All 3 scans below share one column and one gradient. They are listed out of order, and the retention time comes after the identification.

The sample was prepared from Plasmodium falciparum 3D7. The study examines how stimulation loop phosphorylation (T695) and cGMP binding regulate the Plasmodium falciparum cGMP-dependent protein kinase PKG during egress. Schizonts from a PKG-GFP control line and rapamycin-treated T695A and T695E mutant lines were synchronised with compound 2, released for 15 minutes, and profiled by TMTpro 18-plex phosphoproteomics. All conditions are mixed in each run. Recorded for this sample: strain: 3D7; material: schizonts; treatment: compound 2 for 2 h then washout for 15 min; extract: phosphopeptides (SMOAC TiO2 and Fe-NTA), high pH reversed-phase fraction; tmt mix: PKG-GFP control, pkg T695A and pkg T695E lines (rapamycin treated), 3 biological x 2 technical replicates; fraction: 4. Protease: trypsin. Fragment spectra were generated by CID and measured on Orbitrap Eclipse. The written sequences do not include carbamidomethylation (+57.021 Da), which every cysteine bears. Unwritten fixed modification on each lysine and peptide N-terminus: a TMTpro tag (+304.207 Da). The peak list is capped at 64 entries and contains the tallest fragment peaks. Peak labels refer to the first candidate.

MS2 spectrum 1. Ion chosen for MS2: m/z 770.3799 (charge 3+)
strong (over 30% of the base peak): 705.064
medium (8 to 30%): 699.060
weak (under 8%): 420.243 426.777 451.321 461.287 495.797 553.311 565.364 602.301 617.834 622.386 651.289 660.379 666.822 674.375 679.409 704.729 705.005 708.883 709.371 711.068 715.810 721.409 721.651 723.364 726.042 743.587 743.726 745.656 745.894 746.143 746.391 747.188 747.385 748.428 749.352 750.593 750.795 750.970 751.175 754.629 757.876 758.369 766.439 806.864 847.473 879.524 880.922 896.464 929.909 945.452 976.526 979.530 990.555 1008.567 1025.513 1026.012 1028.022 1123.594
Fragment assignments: 451.321 (y1 +K), 565.364 (y2 +N), 622.386 (y3 +G), 679.409 (y4 +G), 766.439 (y5 +S), 879.524 (y6 +I), 1008.567 (y7 +E), 1123.594 (y8 +D), 945.452 (y11++ +KS[Phospho]S[Phospho]), 420.243 (b1 +D), 426.777 (b2++ +K), 651.289 (b5++ +S[Phospho]S[Phospho]D), 715.810 (b6++ +E), 929.909 (b11++), 748.428 (y5-H2O), 990.555 (y7-H2O), 896.464 (y11-H3PO4++), 461.287 (b3-H3PO4++), 602.301 (b5-H3PO4++), 666.822 (b6-H3PO4++), 723.364 (b7-H3PO4++), 806.864 (b8-H2O++), 880.922 (b11-H3PO4++)
Putative peptide: DKS[Phospho]S[Phospho]DEISGGNK [very high, 99%]
Recorded at 55.3 min

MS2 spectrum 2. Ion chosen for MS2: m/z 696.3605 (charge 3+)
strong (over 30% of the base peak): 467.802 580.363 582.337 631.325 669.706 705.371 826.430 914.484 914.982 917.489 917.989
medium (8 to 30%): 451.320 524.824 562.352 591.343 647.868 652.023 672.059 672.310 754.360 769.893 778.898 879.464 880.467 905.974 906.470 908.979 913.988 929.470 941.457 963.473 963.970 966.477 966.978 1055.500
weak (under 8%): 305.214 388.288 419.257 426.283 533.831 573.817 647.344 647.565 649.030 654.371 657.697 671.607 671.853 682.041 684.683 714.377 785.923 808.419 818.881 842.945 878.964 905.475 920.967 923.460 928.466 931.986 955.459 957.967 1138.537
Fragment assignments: 451.320 (y1 +K), 580.363 (y2 +E), 826.430 (y4 +MD), 941.457 (y5 +D), 1055.500 (y6 +N), 419.257 (b1 +N), 426.283 (b2++ +K), 573.817 (b4++ +T[Phospho]N), 631.325 (b5++ +D), 754.360 (b7++ +MD), 818.881 (b8++ +E), 562.352 (y2-H2O), 808.419 (y4-H2O), 1138.537 (y7-H3PO4), 785.923 (y8-H3PO4++), 467.802 (b3-H3PO4++), 524.824 (b4-H3PO4++), 582.337 (b5-H3PO4++), 705.371 (b7-H3PO4++), 769.893 (b8-H3PO4++), 305.214 (intact tag)
Putative peptide: NKT[Phospho]NDMDEK [very high, 99%]
Recorded at 47.3 min

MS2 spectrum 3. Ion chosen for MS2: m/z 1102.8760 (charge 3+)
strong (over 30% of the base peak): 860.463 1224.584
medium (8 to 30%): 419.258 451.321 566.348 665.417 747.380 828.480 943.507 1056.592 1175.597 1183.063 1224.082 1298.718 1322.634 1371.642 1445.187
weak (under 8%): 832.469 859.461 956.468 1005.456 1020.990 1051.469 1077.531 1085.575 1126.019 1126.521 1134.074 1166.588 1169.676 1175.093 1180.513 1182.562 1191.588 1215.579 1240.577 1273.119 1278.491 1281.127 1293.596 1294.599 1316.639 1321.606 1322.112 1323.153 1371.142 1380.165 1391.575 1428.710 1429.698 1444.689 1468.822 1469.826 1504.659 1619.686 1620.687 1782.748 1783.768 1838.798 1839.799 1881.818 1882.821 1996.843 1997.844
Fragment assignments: 451.321 (y1 +K), 566.348 (y2 +D), 665.417 (y3 +V), 828.480 (y4 +Y), 943.507 (y5 +D), 1056.592 (y6 +I), 1169.676 (y7 +I), 1298.718 (y8 +E), 1468.822 (y10 +GI), 1224.082 (y18++), 1444.689 (y22++), 419.258 (b1 +N), 747.380 (b4 +PCA), 860.463 (b5 +I), 1085.575 (b7 +PQ), 1428.710 (b10 +DDL), 1838.798 (b13 +S[Phospho]NE), 1175.093 (y18-H3PO4++), 1215.579 (y18-NH3++), 832.469 (a5), 1469.826 (y10 13C), 1839.799 (b13 13C)
Putative peptide: NPCAIPQDDLS[Phospho]NEGIEIIDYVDK [very high, 99%]
Recorded at 144.8 min